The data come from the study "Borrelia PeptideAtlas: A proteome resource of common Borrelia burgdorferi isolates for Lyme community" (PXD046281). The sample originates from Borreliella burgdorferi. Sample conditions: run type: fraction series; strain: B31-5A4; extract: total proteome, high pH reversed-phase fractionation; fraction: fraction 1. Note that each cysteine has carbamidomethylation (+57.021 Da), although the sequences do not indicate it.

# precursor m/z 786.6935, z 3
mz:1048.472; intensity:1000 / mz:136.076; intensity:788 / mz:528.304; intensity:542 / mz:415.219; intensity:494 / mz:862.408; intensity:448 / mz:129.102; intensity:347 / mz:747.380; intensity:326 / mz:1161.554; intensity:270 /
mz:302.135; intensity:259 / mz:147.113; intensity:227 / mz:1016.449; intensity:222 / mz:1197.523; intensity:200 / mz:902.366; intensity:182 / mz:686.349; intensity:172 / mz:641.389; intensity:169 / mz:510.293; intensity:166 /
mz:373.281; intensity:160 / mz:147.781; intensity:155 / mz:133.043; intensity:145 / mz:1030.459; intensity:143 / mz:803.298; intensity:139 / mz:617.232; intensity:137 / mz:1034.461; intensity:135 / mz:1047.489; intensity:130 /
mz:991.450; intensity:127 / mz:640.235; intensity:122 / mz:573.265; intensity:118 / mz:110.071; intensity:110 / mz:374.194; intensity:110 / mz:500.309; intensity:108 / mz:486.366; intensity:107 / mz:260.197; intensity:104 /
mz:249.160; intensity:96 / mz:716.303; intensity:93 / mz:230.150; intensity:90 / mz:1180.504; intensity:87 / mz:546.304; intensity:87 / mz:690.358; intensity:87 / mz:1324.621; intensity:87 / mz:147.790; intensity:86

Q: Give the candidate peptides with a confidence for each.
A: TKNNDICSTYIGEN(+0.98)GSGHYVK [near certain]

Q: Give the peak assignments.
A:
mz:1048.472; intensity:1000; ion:y(10) / mz:136.076; intensity:788; ion:imm(Y) / mz:528.304; intensity:542; ion:n/a / mz:415.219; intensity:494; ion:n/a / mz:862.408; intensity:448; ion:y(8) / mz:129.102; intensity:347; ion:y(1)-18 / mz:747.380; intensity:326; ion:y(7) / mz:1161.554; intensity:270; ion:y(11) /
mz:302.135; intensity:259; ion:n/a / mz:147.113; intensity:227; ion:y(1) / mz:1016.449; intensity:222; ion:b(9)-18 / mz:1197.523; intensity:200; ion:b(10) / mz:902.366; intensity:182; ion:n/a / mz:686.349; intensity:172; ion:b(6) / mz:641.389; intensity:169; ion:n/a / mz:510.293; intensity:166; ion:n/a /
mz:373.281; intensity:160; ion:n/a / mz:147.781; intensity:155; ion:n/a / mz:133.043; intensity:145; ion:imm(C(cam)) / mz:1030.459; intensity:143; ion:y(10)-18 / mz:803.298; intensity:139; ion:n/a / mz:617.232; intensity:137; ion:n/a / mz:1034.461; intensity:135; ion:b(9) / mz:1047.489; intensity:130; ion:n/a /
mz:991.450; intensity:127; ion:y(9) / mz:640.235; intensity:122; ion:n/a / mz:573.265; intensity:118; ion:b(5) / mz:110.071; intensity:110; ion:imm(H) / mz:374.194; intensity:110; ion:y(7)^2 / mz:500.309; intensity:108; ion:n/a / mz:486.366; intensity:107; ion:n/a / mz:260.197; intensity:104; ion:n/a /
mz:249.160; intensity:96; ion:n/a / mz:716.303; intensity:93; ion:n/a / mz:230.150; intensity:90; ion:b(2) / mz:1180.504; intensity:87; ion:b(10)-17 / mz:546.304; intensity:87; ion:y(4) / mz:690.358; intensity:87; ion:y(6) / mz:1324.621; intensity:87; ion:y(12) / mz:147.790; intensity:86; ion:n/a

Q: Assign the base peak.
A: The peak at m/z 1048.472 belongs to y(10), i.e. the last 10 residues (GENGSGHYVK), charge 1+.